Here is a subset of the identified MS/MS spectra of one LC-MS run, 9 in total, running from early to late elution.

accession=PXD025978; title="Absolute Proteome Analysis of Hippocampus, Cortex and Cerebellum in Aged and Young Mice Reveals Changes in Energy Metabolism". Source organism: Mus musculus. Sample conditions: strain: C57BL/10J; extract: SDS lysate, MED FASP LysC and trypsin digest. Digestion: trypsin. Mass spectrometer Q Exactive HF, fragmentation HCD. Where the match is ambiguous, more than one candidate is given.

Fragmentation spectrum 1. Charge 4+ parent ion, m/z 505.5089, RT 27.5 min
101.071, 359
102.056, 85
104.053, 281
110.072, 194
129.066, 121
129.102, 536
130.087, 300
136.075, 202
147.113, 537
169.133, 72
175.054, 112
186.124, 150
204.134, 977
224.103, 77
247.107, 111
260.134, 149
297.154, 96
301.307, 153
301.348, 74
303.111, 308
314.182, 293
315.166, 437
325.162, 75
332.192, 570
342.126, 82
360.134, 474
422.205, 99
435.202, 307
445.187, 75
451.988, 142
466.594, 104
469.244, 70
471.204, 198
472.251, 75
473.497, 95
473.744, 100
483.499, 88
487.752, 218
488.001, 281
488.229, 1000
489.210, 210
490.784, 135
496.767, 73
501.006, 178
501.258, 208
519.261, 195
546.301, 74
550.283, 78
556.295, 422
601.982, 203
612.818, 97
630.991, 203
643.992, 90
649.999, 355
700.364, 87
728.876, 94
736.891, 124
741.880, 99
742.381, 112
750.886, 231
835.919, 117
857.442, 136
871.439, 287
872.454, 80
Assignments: 101.071 a2, 104.053 Imm-M, 110.072 Imm-H, 129.066 b2, 129.102 y1-H2O, 130.087 y1-NH3, 147.113 y1, 260.134 y5^2, 422.205 y4, 466.594 y13^3, 473.497 y18^4, 473.744 y18^4+i, 487.752 y19^4, 488.001 y19^4+i, 501.006 precursor-H2O^4, 501.258 precursor-NH3^4, 519.261 y5, 556.295 y16^3, 601.982 y17^3, 612.818 y12-NH3^2, 630.991 y18^3, 649.999 y19^3, 700.364 b14^2, 741.880 b15-H2O^2, 742.381 b15-NH3^2, 750.886 b15^2, 871.439 b18^2
Best hit: AGSHGPDRTRPLPGTPSGMK (confidence 99%)
Molecular formula: C84H139N29O27S
Backbone bonds with an ion: 10 of 19
Residues the ladder does not order: G5-D7, R8-G14, S17-G18

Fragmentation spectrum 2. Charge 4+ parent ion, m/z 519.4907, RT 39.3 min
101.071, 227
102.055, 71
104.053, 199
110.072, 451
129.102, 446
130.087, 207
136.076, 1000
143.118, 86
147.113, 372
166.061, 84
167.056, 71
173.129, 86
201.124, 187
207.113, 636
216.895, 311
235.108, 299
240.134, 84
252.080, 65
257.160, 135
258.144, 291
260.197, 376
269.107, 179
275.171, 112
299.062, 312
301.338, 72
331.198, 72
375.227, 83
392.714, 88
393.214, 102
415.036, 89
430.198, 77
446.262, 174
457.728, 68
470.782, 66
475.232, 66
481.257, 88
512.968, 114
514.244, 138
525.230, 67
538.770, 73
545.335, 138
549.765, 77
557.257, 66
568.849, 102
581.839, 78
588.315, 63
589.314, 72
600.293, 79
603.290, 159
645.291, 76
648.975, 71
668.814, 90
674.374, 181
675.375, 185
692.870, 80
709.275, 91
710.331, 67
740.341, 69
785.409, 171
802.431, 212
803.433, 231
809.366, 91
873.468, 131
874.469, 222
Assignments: 101.071 Imm-Q, 104.053 Imm-M, 110.072 Imm-H, 129.102 y1-H2O, 130.087 y1-NH3, 147.113 y1, 257.160 y2-H2O, 258.144 y2-NH3, 269.107 b2, 275.171 y2, 430.198 b7^2, 475.232 b13^3, 514.244 b9-H2O^2, 549.765 b10-H2O^2
Best hit: MHARDFTVSALHGDM(ox)DQK (confidence 90%)
Molecular formula: C86H135N27O29S2
Backbone bonds with an ion: 5 of 17
Residues the ladder does not order: M1-H2, A3-T7, V8-G13, D14-D16
Probable second peptide in the scan: YAQEVADLK [z=2] - 235.108 b2, 260.197 y2, 446.262 y4, 674.374 y6, 802.431 y7, 873.468 y8

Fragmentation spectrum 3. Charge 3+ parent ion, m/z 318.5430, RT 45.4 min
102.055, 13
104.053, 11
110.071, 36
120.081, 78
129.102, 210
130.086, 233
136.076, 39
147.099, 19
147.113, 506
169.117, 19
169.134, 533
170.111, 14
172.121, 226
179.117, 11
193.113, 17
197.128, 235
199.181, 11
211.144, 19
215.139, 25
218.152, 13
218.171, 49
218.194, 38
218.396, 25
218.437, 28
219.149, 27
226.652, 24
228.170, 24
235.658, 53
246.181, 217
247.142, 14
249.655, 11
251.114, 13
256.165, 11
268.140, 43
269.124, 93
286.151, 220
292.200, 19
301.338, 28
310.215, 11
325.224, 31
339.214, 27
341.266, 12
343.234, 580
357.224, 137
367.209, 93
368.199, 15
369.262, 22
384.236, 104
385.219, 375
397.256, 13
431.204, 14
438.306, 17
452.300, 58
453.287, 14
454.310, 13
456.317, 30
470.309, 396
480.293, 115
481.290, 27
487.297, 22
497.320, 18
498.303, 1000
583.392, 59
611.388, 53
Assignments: 102.055 a1, 129.102 y1-H2O, 130.086 y1-NH3, 147.113 y1, 169.134 int PV-CO, 172.121 y3^2, 193.113 b3^2, 197.128 int PV, 211.144 int IP, 228.170 y2-H2O, 246.181 y2, 249.655 b4^2, 268.140 b2-H2O, 269.124 b2-NH3, 286.151 b2, 310.215 int IPV, 325.224 y3-H2O, 343.234 y3, 357.224 a3, 367.209 b3-H2O, 369.262 int RVL, 385.219 b3, 438.306 y4-H2O, 456.317 y4, 470.309 a4, 480.293 b4-H2O, 498.303 b4, 583.392 a5, 611.388 b5
Best hit: ERVLIPVK (confidence 99%)
Molecular formula: C44H80N12O11
Backbone bonds with an ion: 6 of 7
Residues the ladder does not order: E1-R2

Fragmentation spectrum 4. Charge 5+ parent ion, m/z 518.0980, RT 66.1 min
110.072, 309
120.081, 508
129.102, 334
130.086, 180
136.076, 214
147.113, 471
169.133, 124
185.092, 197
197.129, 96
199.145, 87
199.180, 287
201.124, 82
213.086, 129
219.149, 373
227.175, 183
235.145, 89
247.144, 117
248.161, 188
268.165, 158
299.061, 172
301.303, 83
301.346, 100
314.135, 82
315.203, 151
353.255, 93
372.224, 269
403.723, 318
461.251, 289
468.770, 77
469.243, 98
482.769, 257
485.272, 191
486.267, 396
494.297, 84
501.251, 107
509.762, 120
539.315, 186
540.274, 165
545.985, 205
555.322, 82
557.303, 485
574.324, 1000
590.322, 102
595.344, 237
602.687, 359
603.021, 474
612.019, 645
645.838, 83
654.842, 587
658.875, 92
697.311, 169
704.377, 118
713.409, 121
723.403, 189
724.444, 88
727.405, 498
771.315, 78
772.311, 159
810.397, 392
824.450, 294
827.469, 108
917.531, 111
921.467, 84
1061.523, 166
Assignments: 110.072 Imm-H, 129.102 y1-H2O, 130.086 y1-NH3, 147.113 y1, 169.133 int PV-CO, 197.129 int PV, 201.124 y2-NH3, 268.165 int PLG, 315.203 y3, 372.224 y4, 469.243 y5-NH3, 482.769 b9^2, 485.272 b14^3, 486.267 y5, 539.315 b10^2, 540.274 y6-NH3, 555.322 b16^3, 557.303 y6, 574.324 b17^3, 612.019 b18^3, 658.875 b13^2, 727.405 b14^2, 827.469 b8, 917.531 b18^2
Best hit: AISRTGLQHLAPAHPLGLPVANGPAK (confidence 99%)
Molecular formula: C116H192N36O31
Backbone bonds with an ion: 13 of 25
Residues the ladder does not order: A1-Q8, A11-A13, P15-L16, P19-V20, P24-A25

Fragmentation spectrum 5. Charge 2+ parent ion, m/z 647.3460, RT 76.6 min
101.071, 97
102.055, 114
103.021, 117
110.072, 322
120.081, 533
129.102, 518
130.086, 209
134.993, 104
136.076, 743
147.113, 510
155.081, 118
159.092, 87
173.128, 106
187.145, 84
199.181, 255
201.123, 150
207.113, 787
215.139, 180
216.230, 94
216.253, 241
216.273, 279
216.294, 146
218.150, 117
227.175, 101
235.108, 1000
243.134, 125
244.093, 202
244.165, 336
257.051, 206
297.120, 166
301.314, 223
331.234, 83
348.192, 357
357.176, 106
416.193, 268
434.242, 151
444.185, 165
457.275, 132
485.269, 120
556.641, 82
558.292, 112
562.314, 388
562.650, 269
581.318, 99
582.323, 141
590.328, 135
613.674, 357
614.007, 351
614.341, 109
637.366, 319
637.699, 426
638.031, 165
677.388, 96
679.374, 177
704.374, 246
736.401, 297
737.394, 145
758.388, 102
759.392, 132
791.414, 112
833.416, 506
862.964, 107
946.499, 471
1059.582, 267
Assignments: 102.055 Imm-E, 129.102 y1-H2O, 130.086 y1-NH3, 136.076 Imm-Y, 147.113 y1, 201.123 y2-NH3, 207.113 a2, 218.150 y2, 235.108 b2, 331.234 y3, 348.192 b3, 357.176 int LEN, 434.242 y4, 833.416 y8, 946.499 y9, 1059.582 y10
Best hit: AYLLENGVCIAK (confidence 99%)
Molecular formula: C58H96N14O17S
Backbone bonds with an ion: 7 of 11
Residues the ladder does not order: A1-Y2, E5-V8

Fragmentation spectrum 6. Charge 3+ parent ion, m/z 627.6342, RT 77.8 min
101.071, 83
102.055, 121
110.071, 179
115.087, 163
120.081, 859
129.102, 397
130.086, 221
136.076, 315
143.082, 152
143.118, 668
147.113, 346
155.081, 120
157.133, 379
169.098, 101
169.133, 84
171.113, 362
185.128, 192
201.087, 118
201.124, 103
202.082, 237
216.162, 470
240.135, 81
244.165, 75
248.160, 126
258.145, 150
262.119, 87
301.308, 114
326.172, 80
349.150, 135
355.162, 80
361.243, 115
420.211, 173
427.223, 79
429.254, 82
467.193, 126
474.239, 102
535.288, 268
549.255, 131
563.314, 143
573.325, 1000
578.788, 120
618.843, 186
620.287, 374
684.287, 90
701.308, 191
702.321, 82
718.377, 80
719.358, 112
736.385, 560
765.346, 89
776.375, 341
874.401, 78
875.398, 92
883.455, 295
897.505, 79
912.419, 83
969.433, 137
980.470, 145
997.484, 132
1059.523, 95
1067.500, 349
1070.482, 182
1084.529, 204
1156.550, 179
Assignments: 102.055 Imm-E, 115.087 a2, 120.081 Imm-F, 129.102 y1-H2O, 130.086 y1-NH3, 143.082 b2, 147.113 y1, 258.145 y2-H2O, 262.119 int GFG, 349.150 int SGFG, 420.211 y4, 549.255 y5, 620.287 y6, 684.287 b7-NH3, 701.308 b7, 719.358 y7, 776.375 y8, 980.470 y10, 1067.500 y11
Best hit: AAEDSNLISGFGVAEGSEK (confidence 99%)
Molecular formula: C79H125N21O32
Backbone bonds with an ion: 10 of 18
Residues the ladder does not order: E3-L7, G10-F11, G16-E18

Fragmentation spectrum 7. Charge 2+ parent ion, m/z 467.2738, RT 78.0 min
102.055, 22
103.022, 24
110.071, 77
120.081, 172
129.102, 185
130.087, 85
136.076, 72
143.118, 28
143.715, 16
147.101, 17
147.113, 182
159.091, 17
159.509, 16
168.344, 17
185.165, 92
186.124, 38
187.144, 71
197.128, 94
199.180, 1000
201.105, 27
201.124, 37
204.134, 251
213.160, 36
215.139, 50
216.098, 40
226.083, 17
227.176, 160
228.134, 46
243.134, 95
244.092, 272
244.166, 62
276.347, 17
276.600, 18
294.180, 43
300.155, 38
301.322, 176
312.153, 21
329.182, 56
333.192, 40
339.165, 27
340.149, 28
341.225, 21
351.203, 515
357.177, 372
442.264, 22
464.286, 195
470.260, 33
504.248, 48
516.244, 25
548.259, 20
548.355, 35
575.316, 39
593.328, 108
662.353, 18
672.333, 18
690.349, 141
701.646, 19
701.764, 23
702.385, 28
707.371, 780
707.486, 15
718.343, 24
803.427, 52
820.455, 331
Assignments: 102.055 Imm-E, 120.081 Imm-F, 129.102 y1-H2O, 130.087 y1-NH3, 147.113 y1, 186.124 y2-H2O, 199.180 a2, 204.134 y2, 215.139 int EL-CO, 216.098 int NE-CO, 226.083 int NE-H2O, 227.176 b2, 228.134 int LN, 243.134 int EL, 244.092 int NE, 333.192 y3-H2O, 339.165 int LNE-H2O, 351.203 y3, 357.177 int LNE, 442.264 a4, 464.286 y4, 470.260 b4, 504.248 int NELF, 575.316 y5-H2O, 593.328 y5, 690.349 y6-NH3, 707.371 y6, 803.427 y7-NH3, 820.455 y7
Best hit: LLNELFGK (confidence 99%)
Molecular formula: C44H72N10O12
Backbone bonds with an ion: 7 of 7
Residues the ladder does not order: none

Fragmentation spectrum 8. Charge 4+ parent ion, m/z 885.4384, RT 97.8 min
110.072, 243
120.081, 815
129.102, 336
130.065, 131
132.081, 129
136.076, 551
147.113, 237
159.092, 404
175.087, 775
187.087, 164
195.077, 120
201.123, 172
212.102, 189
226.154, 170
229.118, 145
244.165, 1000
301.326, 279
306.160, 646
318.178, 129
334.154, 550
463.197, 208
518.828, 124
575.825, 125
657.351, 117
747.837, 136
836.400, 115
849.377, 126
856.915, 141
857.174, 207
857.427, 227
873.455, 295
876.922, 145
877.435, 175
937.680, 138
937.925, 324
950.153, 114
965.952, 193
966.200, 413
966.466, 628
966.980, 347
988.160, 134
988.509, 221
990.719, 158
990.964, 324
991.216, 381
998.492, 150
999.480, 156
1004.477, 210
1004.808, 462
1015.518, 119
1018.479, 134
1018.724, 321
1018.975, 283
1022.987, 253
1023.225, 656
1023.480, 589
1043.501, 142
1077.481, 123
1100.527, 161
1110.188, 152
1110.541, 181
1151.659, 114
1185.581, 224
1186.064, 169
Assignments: 129.102 y1-H2O, 136.076 Imm-Y, 147.113 y1, 159.092 Imm-W, 195.077 b2-NH3, 212.102 b2, 226.154 y2-H2O, 244.165 y2, 518.828 y9^2, 747.837 b13^2, 873.455 y15^2, 950.153 y24^3, 988.160 y25^3, 1151.659 y10
Best hit: NPDSYNGAIRENYIWSQDYTDLEVRVPVPK (confidence 90%)
Molecular formula: C158H236N42O51
Backbone bonds with an ion: 9 of 29
Residues the ladder does not order: N1-P2, D3-Y5, G7-Y13, I14-W15, S16-T20, L22-V28

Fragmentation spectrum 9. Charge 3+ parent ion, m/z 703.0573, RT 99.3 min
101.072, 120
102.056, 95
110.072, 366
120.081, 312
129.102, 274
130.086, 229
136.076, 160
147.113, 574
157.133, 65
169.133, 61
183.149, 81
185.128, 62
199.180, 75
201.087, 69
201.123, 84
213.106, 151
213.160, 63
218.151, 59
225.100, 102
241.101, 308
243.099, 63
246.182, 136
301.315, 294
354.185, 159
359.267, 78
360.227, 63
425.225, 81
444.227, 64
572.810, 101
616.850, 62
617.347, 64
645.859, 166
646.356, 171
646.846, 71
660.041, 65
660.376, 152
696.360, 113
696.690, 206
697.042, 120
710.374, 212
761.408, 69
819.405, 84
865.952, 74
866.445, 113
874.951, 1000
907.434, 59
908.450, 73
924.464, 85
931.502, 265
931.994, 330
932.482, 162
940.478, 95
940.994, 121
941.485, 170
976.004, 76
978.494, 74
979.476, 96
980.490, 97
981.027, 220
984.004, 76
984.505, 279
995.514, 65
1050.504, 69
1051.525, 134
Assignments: 101.072 Imm-Q, 102.056 a1, 120.081 Imm-F, 129.102 y1-H2O, 130.086 y1-NH3, 147.113 y1, 246.182 y2, 359.267 y3, 572.810 b9^2, 646.846 y11-H2O^2, 660.041 y16^3, 660.376 y16^3+i, 710.374 b11^2, 865.952 b14-H2O^2, 866.445 b14-NH3^2, 874.951 b14^2, 931.502 b15^2, 981.027 b16^2
Best hit: ERLLREAEFFQLTDLVK (confidence 90%)
Molecular formula: C96H155N25O28
Backbone bonds with an ion: 6 of 16
Residues the ladder does not order: R2-F9, F10-Q11, L12-D14